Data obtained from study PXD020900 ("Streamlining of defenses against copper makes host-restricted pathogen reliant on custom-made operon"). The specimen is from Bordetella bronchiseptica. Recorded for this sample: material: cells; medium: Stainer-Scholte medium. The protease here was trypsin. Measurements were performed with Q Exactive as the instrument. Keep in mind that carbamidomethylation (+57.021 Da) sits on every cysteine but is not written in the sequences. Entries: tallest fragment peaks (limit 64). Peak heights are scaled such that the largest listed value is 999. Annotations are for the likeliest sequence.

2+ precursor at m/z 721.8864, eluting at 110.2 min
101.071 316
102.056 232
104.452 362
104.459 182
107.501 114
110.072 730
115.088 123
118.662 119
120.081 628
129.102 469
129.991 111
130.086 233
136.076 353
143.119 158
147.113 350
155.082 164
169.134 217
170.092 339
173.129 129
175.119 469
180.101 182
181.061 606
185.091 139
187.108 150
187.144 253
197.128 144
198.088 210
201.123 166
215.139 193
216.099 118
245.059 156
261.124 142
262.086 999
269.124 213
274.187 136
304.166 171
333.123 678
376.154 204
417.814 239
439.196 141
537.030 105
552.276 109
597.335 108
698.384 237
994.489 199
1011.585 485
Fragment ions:
mz,ion
147.113,y1+ +K
597.335,y5+
698.384,y6+ +T
1011.585,y9+ +SLI
262.086,b2+ +NM(+15.99)
333.123,b3+ +A
129.102,y1-H2O+
130.086,y1-NH3+
198.088,b2-CH4SO+
245.059,b2-NH3+
269.124,b3-CH4SO+
439.196,int. THEA
102.056,immonium E
110.072,immonium H
ID: NM(+15.99)AVSLITHEAIK (confidence 50%); alternatively NM(+15.99)AVSLLTHEAIK (confidence 50%)
Measured neutral mass: 1441.758 Da